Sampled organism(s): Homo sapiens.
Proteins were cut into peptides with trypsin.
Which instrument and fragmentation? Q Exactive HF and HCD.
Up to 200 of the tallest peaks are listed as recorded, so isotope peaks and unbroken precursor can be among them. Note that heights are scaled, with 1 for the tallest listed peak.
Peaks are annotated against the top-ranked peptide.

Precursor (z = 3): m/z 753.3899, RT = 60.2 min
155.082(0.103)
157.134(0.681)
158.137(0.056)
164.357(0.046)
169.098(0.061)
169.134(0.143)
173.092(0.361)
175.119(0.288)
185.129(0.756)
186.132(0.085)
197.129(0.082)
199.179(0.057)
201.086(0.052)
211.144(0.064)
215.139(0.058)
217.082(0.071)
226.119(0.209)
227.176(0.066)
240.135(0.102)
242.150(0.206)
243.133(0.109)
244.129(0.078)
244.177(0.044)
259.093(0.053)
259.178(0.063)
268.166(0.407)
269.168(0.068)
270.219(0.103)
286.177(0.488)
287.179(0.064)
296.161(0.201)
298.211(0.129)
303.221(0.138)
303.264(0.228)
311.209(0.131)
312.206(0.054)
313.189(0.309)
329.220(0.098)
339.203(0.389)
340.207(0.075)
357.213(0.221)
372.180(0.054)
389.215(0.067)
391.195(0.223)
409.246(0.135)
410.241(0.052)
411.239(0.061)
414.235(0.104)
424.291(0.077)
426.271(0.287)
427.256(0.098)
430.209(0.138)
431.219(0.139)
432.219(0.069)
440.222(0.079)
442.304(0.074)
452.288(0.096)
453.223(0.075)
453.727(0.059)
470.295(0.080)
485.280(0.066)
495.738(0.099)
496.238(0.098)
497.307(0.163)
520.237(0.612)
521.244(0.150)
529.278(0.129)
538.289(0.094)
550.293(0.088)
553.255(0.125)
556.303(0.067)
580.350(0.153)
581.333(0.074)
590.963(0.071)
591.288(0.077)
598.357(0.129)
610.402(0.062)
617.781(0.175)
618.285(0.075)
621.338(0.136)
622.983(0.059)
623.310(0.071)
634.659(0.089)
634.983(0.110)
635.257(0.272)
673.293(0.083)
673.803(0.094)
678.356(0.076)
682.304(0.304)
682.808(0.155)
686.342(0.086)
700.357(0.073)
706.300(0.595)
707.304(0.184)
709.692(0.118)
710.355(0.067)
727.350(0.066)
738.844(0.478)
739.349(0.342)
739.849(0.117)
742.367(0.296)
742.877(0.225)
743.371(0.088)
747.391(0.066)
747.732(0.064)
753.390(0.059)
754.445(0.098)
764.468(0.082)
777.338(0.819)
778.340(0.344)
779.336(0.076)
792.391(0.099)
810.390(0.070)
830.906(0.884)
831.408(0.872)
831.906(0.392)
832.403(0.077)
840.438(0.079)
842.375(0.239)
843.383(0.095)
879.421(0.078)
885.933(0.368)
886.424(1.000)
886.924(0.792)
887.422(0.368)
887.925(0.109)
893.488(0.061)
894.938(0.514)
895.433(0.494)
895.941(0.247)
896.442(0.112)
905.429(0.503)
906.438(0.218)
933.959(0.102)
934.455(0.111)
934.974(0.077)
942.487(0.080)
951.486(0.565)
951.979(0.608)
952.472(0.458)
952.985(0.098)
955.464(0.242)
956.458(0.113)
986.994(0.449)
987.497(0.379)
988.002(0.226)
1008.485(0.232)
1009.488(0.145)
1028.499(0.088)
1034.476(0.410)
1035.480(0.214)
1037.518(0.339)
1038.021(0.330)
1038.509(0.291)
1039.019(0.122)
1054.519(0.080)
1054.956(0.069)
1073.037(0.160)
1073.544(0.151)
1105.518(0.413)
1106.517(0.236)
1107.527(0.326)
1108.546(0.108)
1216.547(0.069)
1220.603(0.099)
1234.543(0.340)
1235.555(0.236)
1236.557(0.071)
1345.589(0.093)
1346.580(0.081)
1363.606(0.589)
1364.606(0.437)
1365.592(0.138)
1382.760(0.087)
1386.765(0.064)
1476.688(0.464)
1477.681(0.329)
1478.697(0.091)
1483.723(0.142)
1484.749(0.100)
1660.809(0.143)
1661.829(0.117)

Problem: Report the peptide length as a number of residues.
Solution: 20 residues.

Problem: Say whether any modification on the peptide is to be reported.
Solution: Yes. Reportable: propionylation on K7.

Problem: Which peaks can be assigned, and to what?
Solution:
m/z 886.42: y15-NH3 2+
m/z 830.91: y14 2+
m/z 831.41: y14 2+ isotope
m/z 777.34: y7
m/z 886.92: y15-NH3 2+ isotope
m/z 185.13: b2
m/z 157.13: a2
m/z 520.24: y4
m/z 951.98: y16 2+ isotope
m/z 706.30: y6
m/z 1363.61: y12
m/z 951.49: y16 2+
m/z 894.94: y15 2+
m/z 905.43: y8
m/z 895.43: y15 2+ isotope
m/z 286.18: b3
m/z 738.84: y13 2+
m/z 1476.69: y13
m/z 986.99: y17 2+
m/z 1364.61: y12 isotope
m/z 1105.52: y10
m/z 1034.48: y9
m/z 268.17: b3-H2O
m/z 831.91: y14 2+ 2nd isotope
m/z 339.20: b4-H2O
m/z 987.50: y17 2+ isotope
m/z 885.93: y15-H2O 2+
m/z 887.42: y15-NH3 2+ 2nd isotope
m/z 173.09: internal AT
m/z 778.34: y7 isotope
m/z 739.35: y13 2+ isotope
m/z 1234.54: y11
m/z 1037.52: y18 2+
m/z 1038.02: y18 2+ isotope
m/z 1477.68: y13 isotope
m/z 1107.53: y10 2nd isotope
m/z 313.19: internal QK[+56.0262]
m/z 682.30: y12 2+
m/z 175.12: y1
m/z 426.27: internal LQK[+56.0262]
m/z 635.26: y5
m/z 895.94: y15 2+ 2nd isotope
m/z 1106.52: y10 isotope
m/z 1235.56: y11 isotope
m/z 988.00: y17 2+ 2nd isotope
m/z 391.20: y3
m/z 357.21: b4
m/z 906.44: y8 isotope
m/z 1035.48: y9 isotope
m/z 226.12: internal ATA-H2O
m/z 242.15: internal LQ
m/z 707.30: y6 isotope
m/z 617.78: y11 2+
m/z 497.31: internal ALQK[+56.0262]
m/z 1073.04: y19 2+
m/z 682.81: y12 2+ isotope
m/z 580.35: b6-H2O
m/z 1073.54: y19 2+ isotope
m/z 521.24: y4 isotope
m/z 1660.81: y14
m/z 409.25: internal K[+56.0262]LE-H2O
m/z 598.36: b6
m/z 298.21: internal K[+56.0262]L
m/z 553.26: y10 2+
m/z 739.85: y13 2+ 2nd isotope
m/z 896.44: y15 2+ 3rd isotope
m/z 243.13: internal LE
m/z 887.93: y15-NH3 2+ 3rd isotope
m/z 414.24: internal TALQ
m/z 155.08: internal AT-H2O
m/z 270.22: internal K[+56.0262]L-CO
m/z 329.22: a4
m/z 427.26: internal K[+56.0262]LE
m/z 452.29: b5-H2O
m/z 1345.59: y12-H2O
m/z 1478.70: y13 2nd isotope
m/z 186.13: b2 isotope
m/z 673.29: y12-H2O 2+
m/z 764.47: b7-H2O
m/z 470.30: b5
m/z 244.13: internal ATA
m/z 832.40: y14 2+ 3rd isotope
m/z 340.21: b4-H2O isotope
m/z 618.29: y11 2+ isotope
m/z 453.22: y8 2+
m/z 581.33: b6-NH3
m/z 442.30: a5
m/z 217.08: internal ES
m/z 1236.56: y11 2nd isotope
m/z 1216.55: y11-H2O
m/z 269.17: b3-H2O isotope
m/z 747.39: parent-H2O 3+
m/z 747.73: parent-H2O 3+ isotope
m/z 287.18: b3 isotope
m/z 453.73: y8 2+ isotope
m/z 753.39: parent 3+
m/z 215.14: internal LE-CO
m/z 158.14: a2 isotope
m/z 372.18: internal LEE
m/z 259.09: internal EE
m/z 201.09: internal EA

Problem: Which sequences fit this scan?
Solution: LATALQK[+56.0262]LEEAEKAADESER
Certainty: 90%

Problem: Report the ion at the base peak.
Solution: At m/z 886.424 the ion is y15-NH3 2+, which denotes the last 15 residues (QKLEEAEKAADESER), charge 2+ after loss of ammonia.

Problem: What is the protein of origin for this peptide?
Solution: Tropomyosin beta chain (TPM2, P07951), residues 106 to 125 (not unique: other genes encoding it, 3).

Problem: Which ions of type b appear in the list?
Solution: b2, b3, b4, b5 and b6.